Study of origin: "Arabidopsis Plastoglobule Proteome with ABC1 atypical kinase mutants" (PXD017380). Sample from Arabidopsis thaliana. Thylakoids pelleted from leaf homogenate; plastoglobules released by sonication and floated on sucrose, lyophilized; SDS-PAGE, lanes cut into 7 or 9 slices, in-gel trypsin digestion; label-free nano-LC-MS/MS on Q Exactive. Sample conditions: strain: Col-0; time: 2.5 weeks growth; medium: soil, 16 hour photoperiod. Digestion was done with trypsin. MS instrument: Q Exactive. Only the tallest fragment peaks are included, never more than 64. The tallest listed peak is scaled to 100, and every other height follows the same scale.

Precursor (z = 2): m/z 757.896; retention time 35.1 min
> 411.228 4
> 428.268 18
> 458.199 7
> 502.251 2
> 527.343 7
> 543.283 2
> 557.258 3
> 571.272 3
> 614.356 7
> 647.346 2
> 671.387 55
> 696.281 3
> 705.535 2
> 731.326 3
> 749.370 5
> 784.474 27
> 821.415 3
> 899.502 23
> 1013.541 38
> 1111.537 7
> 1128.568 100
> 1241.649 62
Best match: SSVLDNDIGSVGPVR (0.99)
Calculated mass: 1513.7736 Da; Order taken from the database: S1-V3, S10-V11, G12-R15
Marked peaks:
428.268 → y_4
614.356 → y_6
671.387 → y_7
784.474 → y_8
899.502 → y_9
1013.541 → y_10
1128.568 → y_11
1241.649 → y_12
502.251 → b_5
731.326 → b_7
411.228 → y_4-NH3
1111.537 → y_11-NH3
749.370 → prec-NH3(2+)